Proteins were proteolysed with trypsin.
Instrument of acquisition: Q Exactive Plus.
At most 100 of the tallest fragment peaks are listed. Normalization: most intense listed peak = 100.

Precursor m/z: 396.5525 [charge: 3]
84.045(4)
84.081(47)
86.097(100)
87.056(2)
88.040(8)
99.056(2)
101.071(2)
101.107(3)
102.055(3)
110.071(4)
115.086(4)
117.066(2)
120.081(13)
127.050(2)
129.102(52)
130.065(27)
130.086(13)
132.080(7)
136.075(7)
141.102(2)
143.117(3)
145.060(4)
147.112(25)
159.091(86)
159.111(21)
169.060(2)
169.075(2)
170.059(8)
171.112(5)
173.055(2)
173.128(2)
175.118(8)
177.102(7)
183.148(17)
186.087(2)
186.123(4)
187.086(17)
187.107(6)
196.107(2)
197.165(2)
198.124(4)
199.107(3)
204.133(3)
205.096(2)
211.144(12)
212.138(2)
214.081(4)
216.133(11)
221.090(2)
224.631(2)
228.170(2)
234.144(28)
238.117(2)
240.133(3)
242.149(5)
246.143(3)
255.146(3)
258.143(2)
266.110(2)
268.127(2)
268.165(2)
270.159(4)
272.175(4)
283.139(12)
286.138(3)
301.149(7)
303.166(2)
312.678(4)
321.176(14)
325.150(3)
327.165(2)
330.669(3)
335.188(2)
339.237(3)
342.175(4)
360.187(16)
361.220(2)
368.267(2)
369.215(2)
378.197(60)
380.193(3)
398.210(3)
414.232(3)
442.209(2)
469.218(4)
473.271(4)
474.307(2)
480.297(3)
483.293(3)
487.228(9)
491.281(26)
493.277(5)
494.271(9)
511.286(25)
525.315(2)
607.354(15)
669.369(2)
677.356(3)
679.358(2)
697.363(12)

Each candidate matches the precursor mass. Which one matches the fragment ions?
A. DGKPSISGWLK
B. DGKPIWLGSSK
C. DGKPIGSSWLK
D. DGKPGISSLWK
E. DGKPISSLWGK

DGKPIWLGSSK, listed as B. The number of matched b and y ions is 4 for A, 11 for B, 6 for C, 4 for D and 7 for E.

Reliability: 99%
Assigned peaks:
86.097: immonium L/I
159.091: immonium W
378.197: y4
129.102: y1-H2O
84.081: immonium K-NH3
234.144: y2
491.281: y5
511.286: b5
147.112: y1
183.148: int(PI-CO)
360.187: y4-H2O
321.176: y3
130.086: y1-NH3
283.139: b3-H2O
697.363: b6
211.144: int(PI)
216.133: y2-H2O
88.040: a1
301.149: b3
171.112: int(LG)
493.277: b5-H2O
145.060: a2
186.123: int(GK)
473.271: y5-H2O
483.293: a5
677.356: y6
240.133: int(LGS-H2O)
246.143: y5(2+)
380.193: b4-H2O
339.237: int(KPI)
143.117: int(LG-CO)
101.107: immonium K
330.669: y6-NH3(2+)
525.315: int(KPIW)
669.369: a6
258.143: int(LGS)
303.166: y3-H2O
173.055: b2
679.358: b6-H2O